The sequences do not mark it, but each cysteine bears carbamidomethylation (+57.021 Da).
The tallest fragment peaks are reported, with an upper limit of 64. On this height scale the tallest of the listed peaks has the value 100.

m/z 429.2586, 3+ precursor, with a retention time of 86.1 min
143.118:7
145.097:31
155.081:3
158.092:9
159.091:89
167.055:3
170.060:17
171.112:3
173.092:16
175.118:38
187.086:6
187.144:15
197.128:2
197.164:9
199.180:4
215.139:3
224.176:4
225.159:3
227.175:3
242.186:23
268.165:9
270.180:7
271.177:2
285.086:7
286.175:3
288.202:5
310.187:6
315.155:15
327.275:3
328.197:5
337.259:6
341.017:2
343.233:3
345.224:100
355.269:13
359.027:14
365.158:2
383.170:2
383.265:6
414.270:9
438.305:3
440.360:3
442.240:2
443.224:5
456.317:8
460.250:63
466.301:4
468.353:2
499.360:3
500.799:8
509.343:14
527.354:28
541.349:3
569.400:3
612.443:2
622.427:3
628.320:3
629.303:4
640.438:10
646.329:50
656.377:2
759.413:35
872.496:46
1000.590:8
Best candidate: ATLKLIWDGLR, 99%
PTMs: none
Precursor error: -1.1 ppm
Cleavages seen: 9 of 10
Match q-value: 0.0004
Order not shown by the fragments: A1-T2
Explained peaks: GL-CO internal = 143.118; a2 = 145.097; b2-H2O = 155.081; y1-NH3 = 158.092; Imm-W = 159.091; GL internal = 171.112; b2 = 173.092; y1 = 175.118; TL-CO internal = 187.144; TL-H2O internal = 197.128; LI-CO internal = 199.180; TL internal = 215.139; LI internal = 227.175; LK internal = 242.186; b3-H2O = 268.165; y2-NH3 = 271.177; b3 = 286.175; y2 = 288.202; y5-NH3++ = 315.155; y3-NH3 = 328.197; TLK internal = 343.233; y3 = 345.224; LKL internal = 355.269; b4 = 414.270; y4-H2O = 442.240; y4-NH3 = 443.224; TLKL internal = 456.317; y4 = 460.250; LKLI internal = 468.353; a5 = 499.360; y8++ = 500.799; b5-H2O = 509.343; b5 = 527.354; KLIW internal = 541.349; a6 = 612.443; b6-H2O = 622.427; y5-H2O = 628.320; y5-NH3 = 629.303; b6 = 640.438; y5 = 646.329; y6 = 759.413; y7 = 872.496; y8 = 1000.590

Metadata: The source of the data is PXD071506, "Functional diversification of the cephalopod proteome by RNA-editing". Species listed for the study: Homo sapiens and Doryteuthis pealeii. Proteolytic enzyme: trypsin. For these measurements the instrument was Orbitrap Exploris 480 and fragmentation was done by HCD.